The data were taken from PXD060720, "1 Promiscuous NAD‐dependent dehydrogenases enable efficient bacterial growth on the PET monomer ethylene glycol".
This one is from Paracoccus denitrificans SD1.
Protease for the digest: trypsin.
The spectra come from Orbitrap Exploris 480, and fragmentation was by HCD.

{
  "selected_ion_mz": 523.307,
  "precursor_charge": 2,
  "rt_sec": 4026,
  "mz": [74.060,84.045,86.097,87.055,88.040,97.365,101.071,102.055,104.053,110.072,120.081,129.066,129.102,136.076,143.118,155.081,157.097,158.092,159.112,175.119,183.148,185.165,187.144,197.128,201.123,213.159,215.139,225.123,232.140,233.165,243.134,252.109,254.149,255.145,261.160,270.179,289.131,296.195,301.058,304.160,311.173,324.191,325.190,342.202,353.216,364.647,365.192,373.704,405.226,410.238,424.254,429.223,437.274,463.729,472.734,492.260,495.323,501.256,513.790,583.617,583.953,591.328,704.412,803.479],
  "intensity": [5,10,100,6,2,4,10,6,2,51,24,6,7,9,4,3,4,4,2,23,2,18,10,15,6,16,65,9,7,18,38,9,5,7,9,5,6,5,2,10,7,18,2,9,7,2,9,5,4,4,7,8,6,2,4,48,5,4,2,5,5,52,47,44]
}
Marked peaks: {"175.119": "y1+ +R", "405.226": "y3+ +VM", "492.260": "y4+ +S", "591.328": "y5+ +V", "704.412": "y6+ +L", "803.479": "y7+ +V", "243.134": "b2+ +EI", "342.202": "b3+ +V", "158.092": "y1-NH3+", "289.131": "y2-NH3+", "225.123": "b2-H2O+", "324.191": "b3-H2O+", "437.274": "b4-H2O+", "102.055": "a1+", "215.139": "a2+", "185.165": "internal IV-CO", "213.159": "internal IV", "84.045": "imm E-H2O", "86.097": "imm L/I", "104.053": "imm M"}
Best candidate: EIVLVSVMR, 0.99
Modifications: none
Chemical formula: C46H84N12O13S
Calculated mass: 1044.6002 Da
Explained intensity: 62%
Cleavages seen: 6 of 8
Order taken from the database: E1-I2, V7-M8